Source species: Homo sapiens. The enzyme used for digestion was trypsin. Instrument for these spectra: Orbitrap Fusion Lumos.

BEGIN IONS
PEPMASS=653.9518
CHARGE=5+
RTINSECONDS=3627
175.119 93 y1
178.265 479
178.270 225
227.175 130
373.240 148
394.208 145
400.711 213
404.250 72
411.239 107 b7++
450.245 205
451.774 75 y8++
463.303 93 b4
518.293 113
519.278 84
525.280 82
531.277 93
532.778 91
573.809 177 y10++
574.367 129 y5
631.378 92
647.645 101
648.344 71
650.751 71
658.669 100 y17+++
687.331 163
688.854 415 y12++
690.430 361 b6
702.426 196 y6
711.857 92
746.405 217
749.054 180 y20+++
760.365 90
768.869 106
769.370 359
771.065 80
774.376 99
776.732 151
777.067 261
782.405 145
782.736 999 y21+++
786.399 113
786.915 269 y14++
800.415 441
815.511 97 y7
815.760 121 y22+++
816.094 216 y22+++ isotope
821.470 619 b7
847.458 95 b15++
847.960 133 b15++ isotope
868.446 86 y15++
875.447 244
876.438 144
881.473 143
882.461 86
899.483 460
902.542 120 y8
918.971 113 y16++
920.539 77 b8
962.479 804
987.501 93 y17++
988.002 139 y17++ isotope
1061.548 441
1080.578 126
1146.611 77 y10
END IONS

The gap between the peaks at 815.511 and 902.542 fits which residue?
It works out to 87.031, which fits serine (S) (residue mass 87.032).

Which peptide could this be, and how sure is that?
#1 LVHILNMVTGTIHTYPVTEDESLQSLKAR | 0.99